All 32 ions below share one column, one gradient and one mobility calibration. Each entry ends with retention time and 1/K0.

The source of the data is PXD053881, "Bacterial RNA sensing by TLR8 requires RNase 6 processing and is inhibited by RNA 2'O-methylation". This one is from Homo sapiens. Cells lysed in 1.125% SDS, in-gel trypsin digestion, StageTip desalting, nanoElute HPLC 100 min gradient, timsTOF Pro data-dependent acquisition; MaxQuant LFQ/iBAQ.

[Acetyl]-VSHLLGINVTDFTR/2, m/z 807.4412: 81.3 min, 1/K0 1.055
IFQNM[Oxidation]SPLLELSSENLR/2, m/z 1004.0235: 62.8 min, 1/K0 1.190
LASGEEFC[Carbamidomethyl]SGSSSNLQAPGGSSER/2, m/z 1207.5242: 38.9 min, 1/K0 1.208
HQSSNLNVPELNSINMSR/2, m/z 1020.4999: 56.6 min, 1/K0 1.157
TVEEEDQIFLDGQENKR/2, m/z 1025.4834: 43.0 min, 1/K0 1.164
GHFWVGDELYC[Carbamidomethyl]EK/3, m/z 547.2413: 56.9 min, 1/K0 0.783
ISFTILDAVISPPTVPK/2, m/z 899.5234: 90.0 min, 1/K0 1.127
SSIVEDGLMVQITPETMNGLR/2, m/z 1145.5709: 83.4 min, 1/K0 1.242
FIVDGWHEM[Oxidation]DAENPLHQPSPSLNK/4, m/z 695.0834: 63.4 min, 1/K0 0.926
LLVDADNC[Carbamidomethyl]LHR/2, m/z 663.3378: 32.7 min, 1/K0 0.991
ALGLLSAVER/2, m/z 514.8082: 62.5 min, 1/K0 0.860
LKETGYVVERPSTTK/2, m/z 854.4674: 15.4 min, 1/K0 1.156
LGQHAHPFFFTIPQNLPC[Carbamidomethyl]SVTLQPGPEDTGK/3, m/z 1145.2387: 81.3 min, 1/K0 1.161
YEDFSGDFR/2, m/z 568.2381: 41.4 min, 1/K0 0.876
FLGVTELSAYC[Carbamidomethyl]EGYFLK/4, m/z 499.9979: 88.4 min, 1/K0 0.734
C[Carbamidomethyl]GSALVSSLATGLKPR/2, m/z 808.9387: 56.6 min, 1/K0 1.127
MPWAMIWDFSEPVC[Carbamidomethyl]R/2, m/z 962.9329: 90.6 min, 1/K0 1.118
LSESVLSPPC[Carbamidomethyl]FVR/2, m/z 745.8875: 68.2 min, 1/K0 1.003
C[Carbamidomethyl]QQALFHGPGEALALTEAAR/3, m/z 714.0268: 66.8 min, 1/K0 0.896
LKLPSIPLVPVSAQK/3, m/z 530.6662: 74.3 min, 1/K0 0.791
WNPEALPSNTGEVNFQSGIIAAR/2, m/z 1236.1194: 77.4 min, 1/K0 1.282
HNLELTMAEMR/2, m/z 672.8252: 42.8 min, 1/K0 0.960
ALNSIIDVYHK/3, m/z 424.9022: 47.9 min, 1/K0 0.749
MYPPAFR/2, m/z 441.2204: 33.0 min, 1/K0 0.818
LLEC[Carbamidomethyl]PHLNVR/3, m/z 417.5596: 35.7 min, 1/K0 0.734
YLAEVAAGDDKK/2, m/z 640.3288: 13.6 min, 1/K0 0.966
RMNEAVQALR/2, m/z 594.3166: 14.3 min, 1/K0 0.901
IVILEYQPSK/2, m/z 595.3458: 51.1 min, 1/K0 0.885
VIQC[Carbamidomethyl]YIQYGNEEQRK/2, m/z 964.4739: 32.6 min, 1/K0 1.169
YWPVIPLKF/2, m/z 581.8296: 87.7 min, 1/K0 0.885
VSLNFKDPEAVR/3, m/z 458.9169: 42.1 min, 1/K0 0.796
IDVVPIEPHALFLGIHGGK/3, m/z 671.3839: 74.7 min, 1/K0 0.956